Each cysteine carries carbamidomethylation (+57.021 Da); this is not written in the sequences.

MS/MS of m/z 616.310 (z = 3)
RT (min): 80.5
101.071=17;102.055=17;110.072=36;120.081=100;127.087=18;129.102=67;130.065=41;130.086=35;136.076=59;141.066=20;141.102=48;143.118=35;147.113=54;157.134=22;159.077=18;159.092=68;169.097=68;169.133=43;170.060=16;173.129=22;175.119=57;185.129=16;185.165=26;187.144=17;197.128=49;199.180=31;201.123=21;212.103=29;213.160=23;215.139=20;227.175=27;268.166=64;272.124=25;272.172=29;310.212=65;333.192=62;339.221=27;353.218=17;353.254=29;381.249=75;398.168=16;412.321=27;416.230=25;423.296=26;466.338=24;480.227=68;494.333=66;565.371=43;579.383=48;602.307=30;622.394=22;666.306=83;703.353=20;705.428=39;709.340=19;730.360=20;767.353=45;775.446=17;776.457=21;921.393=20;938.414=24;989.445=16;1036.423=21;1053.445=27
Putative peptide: APVLLAGTADGNTWM(ox)WK (near certain, 98%)
PTMs: oxidation on M15 | Elemental formula: C84H127N21O24S | Source protein: Angio-associated migratory cell protein (AAMP, Q13685) | Residues whose order the peaks leave open: A1-P2, T8-A9, G11-N12
Fragment ions: y(1) 147.113; y(2) 333.192; y(3) 480.227; y(4) 666.306; y(5) 767.353; y(7) 938.414; y(8) 1053.445; b(2) 169.097; b(3) 268.166; b(4) 381.249; b(5) 494.333; b(6) 565.371; b(7) 622.394; y(1)-H2O 129.102; y(1)-NH3 130.086; y(3)-CH4SO 416.230; y(4)-CH4SO 602.307; y(5)-CH4SO 703.353; y(7)-NH3 921.393; y(8)-CH4SO 989.445; y(8)-NH3 1036.423; b(8)-H2O 705.428; a(2) 141.102; a(4) 353.254; a(5) 466.338; int(GT-H2O) 141.066; int(LA-CO) 157.134; int(GT) 159.077; int(PV-CO) 169.133; int(LA) 185.129; int(VL-CO) 185.165; int(PV) 197.128; int(LL-CO) 199.180; int(VL) 213.160; int(LL) 227.175; int(PVL) 310.212; int(PVLL) 423.296; immonium W 159.092

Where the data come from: Origin (species): Homo sapiens. Sample conditions: material: bladder tissue; method: LC-MS/MS, Q Exactive HF. Proteolysis was carried out with trypsin. Precursor fragmentation: HCD.